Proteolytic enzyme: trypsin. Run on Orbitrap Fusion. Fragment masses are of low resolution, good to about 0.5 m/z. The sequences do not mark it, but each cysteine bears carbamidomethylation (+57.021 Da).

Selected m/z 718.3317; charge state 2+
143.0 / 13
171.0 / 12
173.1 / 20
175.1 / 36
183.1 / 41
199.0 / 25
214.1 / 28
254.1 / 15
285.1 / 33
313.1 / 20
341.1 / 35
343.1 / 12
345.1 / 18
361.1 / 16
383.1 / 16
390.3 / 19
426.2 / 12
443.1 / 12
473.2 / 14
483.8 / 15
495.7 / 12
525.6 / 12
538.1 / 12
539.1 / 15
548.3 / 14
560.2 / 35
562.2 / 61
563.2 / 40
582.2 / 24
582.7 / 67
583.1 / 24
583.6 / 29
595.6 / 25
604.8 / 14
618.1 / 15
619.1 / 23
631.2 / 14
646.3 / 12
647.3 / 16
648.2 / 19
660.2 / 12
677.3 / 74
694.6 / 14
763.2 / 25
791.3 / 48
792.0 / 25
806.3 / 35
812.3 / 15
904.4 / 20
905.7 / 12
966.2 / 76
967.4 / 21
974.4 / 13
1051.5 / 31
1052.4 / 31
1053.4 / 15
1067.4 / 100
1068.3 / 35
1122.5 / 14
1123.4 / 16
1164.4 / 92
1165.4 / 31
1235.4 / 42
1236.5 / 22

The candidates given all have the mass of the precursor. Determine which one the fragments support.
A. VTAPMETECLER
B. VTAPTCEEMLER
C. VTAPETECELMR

B: VTAPTCEEMLER. The matched b and y ions number 6 for A, 11 for B and 7 for C.

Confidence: 99%
Fragment matches: 173.1: a2; 175.1: y1; 183.1: b2-H2O; 254.1: b3-H2O; 483.8: y7²⁺; 548.3: y4; 582.7: y9²⁺; 618.1: y10²⁺; 660.2: y5-NH3; 677.3: y5; 806.3: y6; 966.2: y7; 967.4: y7+i; 1067.4: y8; 1068.3: y8+i; 1164.4: y9; 1165.4: y9+i; 1235.4: y10; 1236.5: y10+i